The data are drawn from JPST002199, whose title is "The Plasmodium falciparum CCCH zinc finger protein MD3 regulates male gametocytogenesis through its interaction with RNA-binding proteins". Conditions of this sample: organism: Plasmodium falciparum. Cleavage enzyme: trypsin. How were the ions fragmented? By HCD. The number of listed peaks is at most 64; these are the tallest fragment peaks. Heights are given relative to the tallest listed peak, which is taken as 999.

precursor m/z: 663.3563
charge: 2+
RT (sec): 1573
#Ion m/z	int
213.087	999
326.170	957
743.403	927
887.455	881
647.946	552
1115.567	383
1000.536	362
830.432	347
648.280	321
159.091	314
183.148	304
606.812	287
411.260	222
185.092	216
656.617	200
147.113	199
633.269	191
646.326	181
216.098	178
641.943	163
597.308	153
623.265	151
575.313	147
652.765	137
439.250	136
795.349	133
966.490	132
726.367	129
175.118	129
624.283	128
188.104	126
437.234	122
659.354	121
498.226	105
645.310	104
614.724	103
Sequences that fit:
#1 LPDIGSPATNNVK (very high)
PTMs: none; Mass error: -0.5 ppm; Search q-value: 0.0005; Observed mass: 1324.698 Da; Residues whose order the peaks leave open: P7-A8, T9-N10, N11-V12
Assigned peaks: 147.113 = y1, 575.313 = y5, 743.403 = y7, 830.432 = y8, 887.455 = y9, 1000.536 = y10, 1115.567 = y11, 606.812 = y12^2+, 326.170 = b3, 439.250 = b4, 966.490 = b10, 183.148 = a2, 411.260 = a4, 185.092 = SP internal, 188.104 = TN-CO internal, 213.087 = PD internal, 216.098 = TN internal, 498.226 = PATNN internal